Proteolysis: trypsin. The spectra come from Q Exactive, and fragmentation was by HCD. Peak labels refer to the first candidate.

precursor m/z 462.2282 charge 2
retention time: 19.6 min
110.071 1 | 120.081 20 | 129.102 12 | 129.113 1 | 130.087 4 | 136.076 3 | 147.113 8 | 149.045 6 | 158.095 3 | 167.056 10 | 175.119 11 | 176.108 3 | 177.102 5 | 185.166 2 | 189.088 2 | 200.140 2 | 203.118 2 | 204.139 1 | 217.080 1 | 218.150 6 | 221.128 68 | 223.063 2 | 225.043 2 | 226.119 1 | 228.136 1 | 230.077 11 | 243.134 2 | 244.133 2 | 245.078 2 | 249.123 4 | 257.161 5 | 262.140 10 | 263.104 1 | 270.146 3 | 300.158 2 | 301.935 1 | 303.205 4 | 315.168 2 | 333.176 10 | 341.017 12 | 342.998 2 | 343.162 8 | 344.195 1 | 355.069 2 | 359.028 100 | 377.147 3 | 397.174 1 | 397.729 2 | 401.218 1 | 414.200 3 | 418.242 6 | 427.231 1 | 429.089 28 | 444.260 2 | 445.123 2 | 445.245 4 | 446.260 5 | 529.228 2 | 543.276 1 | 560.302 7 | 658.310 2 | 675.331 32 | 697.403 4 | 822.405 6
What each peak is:
* 147.11 = y1+
* 262.14 = y2+
* 333.18 = y3+
* 446.26 = y4+
* 560.30 = y5+
* 675.33 = y6+
* 822.41 = y7+
* 249.12 = b2+
* 129.10 = y1-H2O+
* 130.09 = y1-NH3+
* 315.17 = y3-H2O+
* 543.28 = y5-NH3+
* 658.31 = y6-NH3+
* 221.13 = a2+
* 343.16 = internal DNL
* 377.15 = internal FDN
* 414.20 = internal DNLA
* 120.08 = imm(F)
Putative peptide: TFDNLADK, 99%
Mods: none
Chemical formula: C40H62N10O15
Precursor error: +2.4 ppm
Residues the ladder does not order: none